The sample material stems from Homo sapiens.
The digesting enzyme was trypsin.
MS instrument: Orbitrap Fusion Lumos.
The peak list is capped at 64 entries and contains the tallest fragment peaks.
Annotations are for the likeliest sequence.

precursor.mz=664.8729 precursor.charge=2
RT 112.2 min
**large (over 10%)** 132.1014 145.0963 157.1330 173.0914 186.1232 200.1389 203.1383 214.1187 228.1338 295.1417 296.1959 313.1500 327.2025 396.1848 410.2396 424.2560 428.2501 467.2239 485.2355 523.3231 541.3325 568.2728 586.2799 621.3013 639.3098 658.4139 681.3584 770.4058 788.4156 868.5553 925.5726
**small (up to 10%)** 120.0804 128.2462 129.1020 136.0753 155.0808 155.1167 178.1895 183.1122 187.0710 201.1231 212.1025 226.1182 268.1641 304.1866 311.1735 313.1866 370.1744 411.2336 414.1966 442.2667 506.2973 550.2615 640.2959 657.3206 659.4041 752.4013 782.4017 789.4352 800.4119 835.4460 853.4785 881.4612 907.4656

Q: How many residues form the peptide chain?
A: Peptide length = 13 residues.

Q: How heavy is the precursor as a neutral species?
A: It comes to 1327.731 Da, via (m/z − 1.00728) × 2.

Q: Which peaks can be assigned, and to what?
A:
132.1014,y1 +I
203.1383,y2 +A
304.1866,y3 +T
788.4156,y8
228.1338,b2 +NL
327.2025,b3 +V
428.2501,b4 +T
541.3325,b5 +L
853.4785,b8 +PNT
770.4058,y8-H2O
410.2396,b4-H2O
523.3231,b5-H2O
200.1389,a2
145.0963,internal-TA-CO
155.0808,internal-TA-H2O
173.0914,internal-TA
183.1122,internal-VT-H2O
201.1231,internal-VT
212.1025,internal-PN
295.1417,internal-PNT-H2O
313.1500,internal-PNT
414.1966,internal-PNTT
485.2355,internal-PNTTA
586.2799,internal-PNTTAT

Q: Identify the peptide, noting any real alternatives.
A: NLVTLPNTTATAI
Reliability: 0.99
Competing matches: none close